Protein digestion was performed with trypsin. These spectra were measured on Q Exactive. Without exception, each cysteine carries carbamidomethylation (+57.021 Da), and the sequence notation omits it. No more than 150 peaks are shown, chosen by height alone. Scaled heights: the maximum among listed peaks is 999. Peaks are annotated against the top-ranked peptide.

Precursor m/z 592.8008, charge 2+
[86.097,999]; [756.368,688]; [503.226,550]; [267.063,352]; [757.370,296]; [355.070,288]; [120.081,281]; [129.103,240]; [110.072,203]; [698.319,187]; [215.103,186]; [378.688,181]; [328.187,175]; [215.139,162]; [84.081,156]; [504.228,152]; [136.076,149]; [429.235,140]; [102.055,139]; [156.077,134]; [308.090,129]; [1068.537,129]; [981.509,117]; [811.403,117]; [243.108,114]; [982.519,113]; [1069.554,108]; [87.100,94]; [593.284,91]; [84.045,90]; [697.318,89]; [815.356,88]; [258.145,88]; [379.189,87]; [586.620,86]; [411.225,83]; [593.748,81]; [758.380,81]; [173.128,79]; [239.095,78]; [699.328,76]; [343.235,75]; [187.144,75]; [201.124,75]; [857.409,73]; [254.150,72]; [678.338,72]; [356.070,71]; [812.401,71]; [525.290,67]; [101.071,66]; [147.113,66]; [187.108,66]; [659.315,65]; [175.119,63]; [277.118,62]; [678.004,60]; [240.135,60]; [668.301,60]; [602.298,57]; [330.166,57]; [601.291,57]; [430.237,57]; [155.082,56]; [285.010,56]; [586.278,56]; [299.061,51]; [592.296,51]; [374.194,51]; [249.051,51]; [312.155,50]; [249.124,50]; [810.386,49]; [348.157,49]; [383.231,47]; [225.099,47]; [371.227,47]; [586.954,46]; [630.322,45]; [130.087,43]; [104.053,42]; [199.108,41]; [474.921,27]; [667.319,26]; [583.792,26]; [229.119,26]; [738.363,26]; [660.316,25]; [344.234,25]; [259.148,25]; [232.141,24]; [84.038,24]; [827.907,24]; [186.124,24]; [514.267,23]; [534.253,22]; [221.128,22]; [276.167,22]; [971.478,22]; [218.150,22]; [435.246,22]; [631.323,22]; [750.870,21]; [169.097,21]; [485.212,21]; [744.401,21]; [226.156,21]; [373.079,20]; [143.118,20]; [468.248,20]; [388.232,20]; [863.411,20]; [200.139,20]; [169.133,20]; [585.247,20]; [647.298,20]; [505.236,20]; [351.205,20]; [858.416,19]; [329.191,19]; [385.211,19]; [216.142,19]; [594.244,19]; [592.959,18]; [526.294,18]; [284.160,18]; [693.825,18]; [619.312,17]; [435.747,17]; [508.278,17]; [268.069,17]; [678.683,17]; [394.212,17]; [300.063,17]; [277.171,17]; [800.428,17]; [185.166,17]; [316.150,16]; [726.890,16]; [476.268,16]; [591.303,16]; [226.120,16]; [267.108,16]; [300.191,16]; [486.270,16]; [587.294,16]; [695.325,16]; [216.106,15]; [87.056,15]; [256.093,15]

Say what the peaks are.
156.077 is y1+ +H; 243.108 is y2+ +S; 503.226 is y4+ +PY; 602.298 is y5+ +V; 659.315 is y6+ +G; 756.368 is y7+ +P; 378.688 is y7++; 857.409 is y8+ +T; 215.103 is b2+ +VD; 328.187 is b3+ +L; 429.235 is b4+ +T; 225.099 is y2-H2O+; 485.212 is y4-H2O+; 738.363 is y7-H2O+; 411.225 is b4-H2O+; 508.278 is b5-H2O+; 187.108 is a2+; 300.191 is a3+; 583.792 is p-H2O++; 155.082 is PG internal; 187.144 is LT-CO internal; 199.108 is TP internal; 201.124 is DL-CO internal; 215.139 is LT internal; 229.119 is DL internal; 254.150 is PGV internal; 312.155 is DLT-H2O internal; 330.166 is DLT internal; 348.157 is PYS internal; 351.205 is PGVP internal; 514.267 is PGVPY internal; 86.097 is Imm-L/I; 110.072 is Imm-H; 136.076 is Imm-Y; 87.100 is Imm-L/I M+1; 216.106 is b2+ M+1; 216.142 is LT internal M+1; 329.191 is b3+ M+1; 379.189 is y7++ M+1; 430.237 is b4+ M+1; 504.228 is y4+ M+1; 505.236 is y4+ M+2; 660.316 is y6+ M+1; 757.370 is y7+ M+1; 758.380 is y7+ M+2; 858.416 is y8+ M+1

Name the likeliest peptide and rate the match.
VDLTPGVPYSH
P(correct): 99%
Runners-up: none in contention

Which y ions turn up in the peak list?
y1, y2, y4, y5, y6, y7 and y8.

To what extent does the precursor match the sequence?
That is an error of -0.2 ppm, since the calculated m/z is 592.8009.

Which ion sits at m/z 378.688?
The ion observed at m/z 378.688 is y7++. It represents the last 7 residues (PGVPYSH), charge 2+.